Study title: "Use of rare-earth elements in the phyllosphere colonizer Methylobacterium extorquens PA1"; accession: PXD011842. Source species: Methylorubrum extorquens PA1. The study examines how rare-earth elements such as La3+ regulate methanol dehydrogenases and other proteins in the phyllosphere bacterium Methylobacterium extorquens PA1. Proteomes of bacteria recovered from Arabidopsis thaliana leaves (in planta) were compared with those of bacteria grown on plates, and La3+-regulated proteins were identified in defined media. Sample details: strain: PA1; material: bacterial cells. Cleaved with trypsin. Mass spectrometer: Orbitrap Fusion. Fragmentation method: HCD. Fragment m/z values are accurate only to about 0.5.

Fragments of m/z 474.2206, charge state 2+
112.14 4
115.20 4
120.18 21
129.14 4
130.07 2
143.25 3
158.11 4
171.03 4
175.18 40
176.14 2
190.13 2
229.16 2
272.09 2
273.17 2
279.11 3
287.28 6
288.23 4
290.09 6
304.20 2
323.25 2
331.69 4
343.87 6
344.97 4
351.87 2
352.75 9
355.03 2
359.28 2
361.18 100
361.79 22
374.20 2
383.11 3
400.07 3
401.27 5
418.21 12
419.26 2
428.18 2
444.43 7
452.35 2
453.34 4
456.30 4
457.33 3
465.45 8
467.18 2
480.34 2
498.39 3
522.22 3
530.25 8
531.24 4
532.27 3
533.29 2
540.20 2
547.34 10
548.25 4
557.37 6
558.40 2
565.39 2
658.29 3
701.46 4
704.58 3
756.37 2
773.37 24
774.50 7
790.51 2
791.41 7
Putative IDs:
1. [Carbamyl]-MPETRDR, 75%
2. something unlisted, 25%
Neutral mass: 946.427 Da
Matched peaks: 158.11 y1-NH3 | 175.18 y1 or b1 | 290.09 y2 | 383.11 b3-H2O | 401.27 b3 | 530.25 y4-NH3 | 547.34 y4 | 548.25 y4 M+1 | 773.37 b6 or y6